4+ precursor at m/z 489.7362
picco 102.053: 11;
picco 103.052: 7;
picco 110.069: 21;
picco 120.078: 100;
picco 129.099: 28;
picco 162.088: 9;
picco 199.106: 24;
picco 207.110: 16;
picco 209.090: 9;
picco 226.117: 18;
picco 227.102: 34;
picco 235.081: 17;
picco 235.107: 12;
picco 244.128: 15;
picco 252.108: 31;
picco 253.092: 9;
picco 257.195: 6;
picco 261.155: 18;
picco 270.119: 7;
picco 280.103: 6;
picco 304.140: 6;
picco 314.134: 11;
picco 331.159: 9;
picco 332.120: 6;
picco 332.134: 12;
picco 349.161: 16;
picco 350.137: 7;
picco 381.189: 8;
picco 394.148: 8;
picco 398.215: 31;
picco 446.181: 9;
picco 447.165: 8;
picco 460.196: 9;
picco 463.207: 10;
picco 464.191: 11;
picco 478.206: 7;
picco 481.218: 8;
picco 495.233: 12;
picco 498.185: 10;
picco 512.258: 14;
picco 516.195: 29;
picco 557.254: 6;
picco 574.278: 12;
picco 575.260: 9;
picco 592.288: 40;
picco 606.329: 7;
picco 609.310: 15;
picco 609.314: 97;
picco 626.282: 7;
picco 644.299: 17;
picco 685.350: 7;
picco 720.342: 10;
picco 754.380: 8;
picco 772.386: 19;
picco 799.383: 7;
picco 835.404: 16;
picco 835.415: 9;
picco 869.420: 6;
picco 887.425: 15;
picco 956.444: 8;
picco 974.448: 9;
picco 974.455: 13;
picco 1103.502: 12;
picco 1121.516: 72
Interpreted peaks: y2 +NK 261.155; y3 +H 398.215; y4 +N 512.258; y5 +P 609.310; y7 +PE 835.404; b2 +FS 235.107; b3 +D 350.137; b5 +KK 606.329; b10 1121.516; y2-NH3 244.128; y3-NH3 381.189; y4-NH3 495.233; y5-NH3 592.288; y6-H2O 720.342; b3-H2O 332.120; b10-H2O 1103.502; a2 207.110; internal-PE-CO 199.106; internal-PE-H2O 209.090; internal-PE 227.102; internal-NH 252.108; internal-KK 257.195; internal-PES 314.134; internal-SDK 331.159; internal-PNH 349.161; internal-PNHN 463.207; internal-EPNH 478.206; internal-PESSD 516.195; internal-PEPNH 575.260; H immonium 110.069; F immonium 120.078
Putative peptide: FSDKKPESSDPEPNHNK
Probability: 0.99
Modified residues: none | Formula: C83H126N24O31 | Error: +6.9 ppm | Share of listed intensity explained: 59% | Cleavages seen: 8 of 16 | Residues the ladder does not order: F1-S2, P6-D10, P11-E12, N16-K17

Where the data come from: The sample under study is from Arabidopsis thaliana. Protease for the digest: trypsin.